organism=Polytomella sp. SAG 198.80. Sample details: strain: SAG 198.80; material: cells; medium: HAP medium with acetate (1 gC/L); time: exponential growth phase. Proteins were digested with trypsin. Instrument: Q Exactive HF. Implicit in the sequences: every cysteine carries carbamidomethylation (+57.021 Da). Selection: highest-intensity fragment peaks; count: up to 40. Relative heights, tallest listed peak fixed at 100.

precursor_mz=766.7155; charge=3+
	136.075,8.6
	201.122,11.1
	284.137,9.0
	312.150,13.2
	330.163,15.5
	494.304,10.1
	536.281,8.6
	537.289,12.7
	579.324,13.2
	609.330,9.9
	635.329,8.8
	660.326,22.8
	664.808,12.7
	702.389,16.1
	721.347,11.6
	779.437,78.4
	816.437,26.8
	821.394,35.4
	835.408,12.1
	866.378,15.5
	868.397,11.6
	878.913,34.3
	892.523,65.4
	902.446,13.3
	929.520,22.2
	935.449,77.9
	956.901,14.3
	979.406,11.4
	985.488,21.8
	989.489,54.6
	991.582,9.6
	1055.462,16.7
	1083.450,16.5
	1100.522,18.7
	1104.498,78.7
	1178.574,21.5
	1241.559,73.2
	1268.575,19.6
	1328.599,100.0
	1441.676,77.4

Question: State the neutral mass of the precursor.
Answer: 2297.125 Da, obtained as 3 × (m/z − 1.00728).

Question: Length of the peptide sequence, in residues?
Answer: 21 residues in total.

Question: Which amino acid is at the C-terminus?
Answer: Lysine (K)

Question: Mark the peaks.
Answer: y6 = 702.389, y8 = 902.446, y9 = 989.489, y10 = 1104.498, y11 = 1241.559, y12 = 1328.599, y12^2 = 664.808, y13 = 1441.676, y13^2 = 721.347, y15^2 = 821.394, y16^2 = 878.913, y17^2 = 935.449, b2 = 201.122, b3 = 330.163, b3-H2O = 312.150

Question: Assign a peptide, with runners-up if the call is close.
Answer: VTEVLDSILSHDSAEQQAEVK - 99%

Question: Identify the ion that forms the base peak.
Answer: m/z 1328.599 = y12; the last 12 residues (SHDSAEQQAEVK), charge 1+.